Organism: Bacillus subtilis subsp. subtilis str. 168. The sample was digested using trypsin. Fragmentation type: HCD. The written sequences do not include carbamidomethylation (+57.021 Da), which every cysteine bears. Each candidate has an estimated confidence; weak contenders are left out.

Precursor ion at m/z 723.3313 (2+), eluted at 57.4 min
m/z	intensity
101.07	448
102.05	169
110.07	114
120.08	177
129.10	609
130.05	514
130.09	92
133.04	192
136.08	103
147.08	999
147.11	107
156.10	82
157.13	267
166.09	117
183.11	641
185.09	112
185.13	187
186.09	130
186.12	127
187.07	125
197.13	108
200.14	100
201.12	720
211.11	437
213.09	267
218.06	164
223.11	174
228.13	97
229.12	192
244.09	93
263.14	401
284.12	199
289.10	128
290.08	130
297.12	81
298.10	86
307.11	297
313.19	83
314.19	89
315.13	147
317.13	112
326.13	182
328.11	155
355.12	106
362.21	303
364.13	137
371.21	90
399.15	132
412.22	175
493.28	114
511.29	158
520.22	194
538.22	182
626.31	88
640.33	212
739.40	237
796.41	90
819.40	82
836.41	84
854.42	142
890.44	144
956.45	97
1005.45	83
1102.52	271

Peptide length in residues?
Residue count: 13.

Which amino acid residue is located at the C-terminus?
Glutamine, Q.

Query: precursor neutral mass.
The value is 1444.648 Da, the product of (m/z − 1.00728) and 2.

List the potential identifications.
- EVDPDAKVEVGCQ (confidence 99%)

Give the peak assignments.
{"101.07": "immonium Q", "102.05": "a1+", "130.05": "y1-NH3+", "133.04": "immonium C(cam)", "147.08": "y1+", "201.12": "a2+", "211.11": "b2-H2O+", "229.12": "b2+", "284.12": "int. PDA", "289.10": "y2-H2O+", "290.08": "y2-NH3+", "307.11": "y2+", "317.13": "int. VGC", "326.13": "b3-H2O+", "328.11": "int. DPD", "364.13": "y3+", "399.15": "int. DPDA", "412.22": "int. PDAK", "511.29": "int. PDAKV", "640.33": "int. PDAKVE", "819.40": "y7+", "836.41": "b8-H2O+", "854.42": "b8+", "890.44": "y8+", "1102.52": "y10+"}

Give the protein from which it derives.
UPF0741 protein YwzC (ywzC, O32280), residues 25 to 37.